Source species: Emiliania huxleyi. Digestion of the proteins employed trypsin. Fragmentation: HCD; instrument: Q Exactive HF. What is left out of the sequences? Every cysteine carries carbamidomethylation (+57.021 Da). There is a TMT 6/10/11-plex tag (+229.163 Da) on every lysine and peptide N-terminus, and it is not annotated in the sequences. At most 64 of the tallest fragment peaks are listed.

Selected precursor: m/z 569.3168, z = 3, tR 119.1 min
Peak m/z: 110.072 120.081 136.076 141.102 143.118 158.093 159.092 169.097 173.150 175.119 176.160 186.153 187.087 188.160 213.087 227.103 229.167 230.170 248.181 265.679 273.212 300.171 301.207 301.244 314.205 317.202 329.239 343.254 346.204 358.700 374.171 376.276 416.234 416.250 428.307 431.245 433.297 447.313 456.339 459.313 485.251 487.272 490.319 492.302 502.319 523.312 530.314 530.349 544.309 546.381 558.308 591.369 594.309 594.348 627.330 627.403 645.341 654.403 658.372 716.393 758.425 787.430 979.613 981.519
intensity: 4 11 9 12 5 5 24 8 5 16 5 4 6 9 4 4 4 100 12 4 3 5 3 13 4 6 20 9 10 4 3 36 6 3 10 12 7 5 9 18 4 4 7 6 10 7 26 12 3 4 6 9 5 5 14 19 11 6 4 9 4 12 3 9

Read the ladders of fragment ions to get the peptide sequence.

Neutral precursor mass: 1704.929 Da, from m/z 569.3168 at charge 3+.

With water plus a proton (19.018) as the starting point, the y ladder from the C-terminus reads:
y1 376.276: +357.258 = K(+229.16)
y2 523.312: +147.036 = M(+15.99)
y3 594.348: +71.036 = A
Whole peptide (MH+) minus the last y ion: 1111.59 = a stretch that the mass alone does not identify

The b ions, taken from the N-terminus, build up from a proton (1.007):
b1 317.202: +316.195 = S with the terminal +229.16
b2 431.245: +114.043 = N
b3 530.314: +99.069 = V
b4 716.393: +186.079 = W
b5 787.430: +71.037 = A

Across the two ladders, b 787.430 to the complement of y 594.348: 325.17 = a stretch that the mass alone does not identify

Sequence with mass gaps: SNVWA(325.17 Da)AM(ox)K.

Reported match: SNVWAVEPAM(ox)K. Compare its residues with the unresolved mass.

Gap 325.17 -> VEP (325.164)
Whole peptide: calculated 1704.927 Da, measured 1704.929.

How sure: 0.99
Peak labels: {"y1": 376.276, "y2": 523.312, "y3": 594.348, "y4++": 346.204, "b1": 317.202, "b2": 431.245, "b3": 530.314, "b4": 716.393, "b5": 787.430, "y2-CH4SO": 459.313, "y3-CH4SO": 530.349, "y4-CH4SO": 627.403, "y4-CH4SO++": 314.205, "a3": 502.319, "immonium W": 159.092, "tag ion": 230.170}